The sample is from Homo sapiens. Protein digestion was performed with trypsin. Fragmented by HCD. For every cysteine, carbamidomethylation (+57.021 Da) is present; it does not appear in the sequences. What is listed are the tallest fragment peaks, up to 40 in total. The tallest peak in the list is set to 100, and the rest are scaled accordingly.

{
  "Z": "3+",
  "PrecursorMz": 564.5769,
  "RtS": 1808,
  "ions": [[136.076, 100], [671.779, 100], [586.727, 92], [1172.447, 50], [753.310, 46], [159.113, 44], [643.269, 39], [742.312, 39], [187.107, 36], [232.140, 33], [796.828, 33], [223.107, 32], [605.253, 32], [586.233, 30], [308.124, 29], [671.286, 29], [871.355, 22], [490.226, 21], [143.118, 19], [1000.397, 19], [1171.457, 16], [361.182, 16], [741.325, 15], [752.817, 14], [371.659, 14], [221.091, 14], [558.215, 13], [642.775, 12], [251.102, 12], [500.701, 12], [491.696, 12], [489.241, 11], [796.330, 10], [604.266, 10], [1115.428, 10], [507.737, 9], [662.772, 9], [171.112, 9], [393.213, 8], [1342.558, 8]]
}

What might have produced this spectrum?
- VSYGIGDEEHDQ[+0.9840]EGR [near certain, 99%]

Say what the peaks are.
232.140 y2
361.182 y3
490.226 y4
605.253 y5
742.312 y6
371.659 y6^2
871.355 y7
1000.397 y8
500.701 y8^2
1115.428 y9
558.215 y9^2
1172.447 y10
586.727 y10^2
643.269 y11^2
1342.558 y12
671.779 y12^2
753.310 y13^2
796.828 y14^2
187.107 b2
491.696 y8-H2O^2
662.772 y12-H2O^2
159.113 a2
143.118 internal GI-CO
171.112 internal GI
221.091 internal YG
223.107 internal SY-CO
251.102 internal SY
308.124 internal SYG
136.076 immonium Y

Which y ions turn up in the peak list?
y2, y3, y4, y5, y6, y7, y8, y9, y10, y11, y12, y13 and y14.